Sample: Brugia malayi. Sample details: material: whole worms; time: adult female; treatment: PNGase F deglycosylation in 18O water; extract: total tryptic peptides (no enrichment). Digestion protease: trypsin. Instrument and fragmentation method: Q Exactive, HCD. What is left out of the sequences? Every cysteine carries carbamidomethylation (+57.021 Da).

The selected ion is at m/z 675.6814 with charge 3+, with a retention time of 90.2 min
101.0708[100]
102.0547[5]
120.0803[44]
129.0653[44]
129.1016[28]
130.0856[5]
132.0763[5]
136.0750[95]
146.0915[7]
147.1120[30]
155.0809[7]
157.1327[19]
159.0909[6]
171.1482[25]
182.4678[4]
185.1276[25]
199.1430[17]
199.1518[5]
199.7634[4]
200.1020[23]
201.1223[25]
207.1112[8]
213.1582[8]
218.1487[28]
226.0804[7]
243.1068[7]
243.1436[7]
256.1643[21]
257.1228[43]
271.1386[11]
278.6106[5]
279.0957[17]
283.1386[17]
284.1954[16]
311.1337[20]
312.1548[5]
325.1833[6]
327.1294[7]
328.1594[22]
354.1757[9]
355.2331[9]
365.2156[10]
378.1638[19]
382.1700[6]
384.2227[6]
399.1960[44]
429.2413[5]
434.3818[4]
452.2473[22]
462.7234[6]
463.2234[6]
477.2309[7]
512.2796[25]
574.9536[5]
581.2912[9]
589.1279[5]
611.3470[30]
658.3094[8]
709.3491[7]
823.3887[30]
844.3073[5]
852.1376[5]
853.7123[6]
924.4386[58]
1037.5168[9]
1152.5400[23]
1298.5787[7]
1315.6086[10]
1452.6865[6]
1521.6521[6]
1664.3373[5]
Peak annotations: y1 147.11, y2 218.15, y3 365.22, y4 452.25, y5 581.29, y6 709.35, y7 823.39, y8 924.44, y8++ 462.72, y9 1037.52, y10 1152.54, y11 1315.61, y11++ 658.31, b2 129.07, b3 257.12, b4 328.16, b5 399.20, b6 512.28, b7 611.35, y1-H2O 129.10, y1-NH3 130.09, y2-NH3 201.12, y11-NH3 1298.58, b4-NH3 311.13, b5-NH3 382.17, a2 101.07, AI-CO internal 157.13, VV-CO internal 171.15, AI internal 185.13, VV internal 199.14, AQ internal 200.10, IV internal 213.16, NQ internal 243.11, AAI internal 256.16, AQA internal 271.14, YD internal 279.10, AIV internal 284.20, AAIV internal 355.23, VYD internal 378.16, QAAI internal 384.22, VVYD internal 477.23, imm(E) 102.05, imm(F) 120.08, imm(Y) 136.08, y8++ iso1 463.22
Top hit: GAQAAIVVYDITNQESFAK 99%
PTMs: none | Formula: C90H141N23O30 | Calculated mass: 2024.0215 Da | Error: +0.4 ppm | Precursor neutral mass: 2024.022 Da | Order taken from the database: G1-A2